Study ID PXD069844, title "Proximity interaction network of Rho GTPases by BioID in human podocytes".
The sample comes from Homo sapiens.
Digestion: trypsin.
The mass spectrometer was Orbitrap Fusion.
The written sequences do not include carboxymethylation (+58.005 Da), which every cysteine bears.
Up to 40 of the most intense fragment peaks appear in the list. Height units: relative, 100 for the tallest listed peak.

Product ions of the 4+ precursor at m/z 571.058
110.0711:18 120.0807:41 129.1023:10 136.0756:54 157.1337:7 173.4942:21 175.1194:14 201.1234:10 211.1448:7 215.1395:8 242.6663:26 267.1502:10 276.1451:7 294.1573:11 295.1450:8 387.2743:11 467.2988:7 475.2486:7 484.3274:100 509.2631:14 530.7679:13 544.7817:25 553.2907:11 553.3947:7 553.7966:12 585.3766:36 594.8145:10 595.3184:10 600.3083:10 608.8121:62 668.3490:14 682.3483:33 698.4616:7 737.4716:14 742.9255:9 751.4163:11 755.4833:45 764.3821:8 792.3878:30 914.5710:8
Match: GVHGSSLLHEAQFYGLTPLVR
Match confidence: 99%
Modifications: none
Calculated mass: 2280.2015 Da
Matched intensity: 79%
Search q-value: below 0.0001
Protein: SH3KBP1-binding protein 1 (SHKBP1, Q8TBC3)
Protein's organism: Homo sapiens
Residues the ladder does not order: G1-H3, G4-L8, H9-E10, L19-V20
Explained peaks: 110.0711 imm H | 120.0807 imm F | 129.1023 a2 | 136.0756 imm Y | 175.1194 y1 | 201.1234 int. SL | 211.1448 int. PL | 215.1395 int. LT | 242.6663 y4++ | 276.1451 b3-H2O | 294.1573 b3 | 387.2743 y3 | 467.2988 y4-NH3 | 484.3274 y4 | 509.2631 b10++ | 544.7817 b11++ | 585.3766 y5 | 608.8121 b12++ | 682.3483 b13++ | 698.4616 y6 | 737.4716 y7-H2O | 751.4163 b8 | 755.4833 y7 | 792.3878 b15++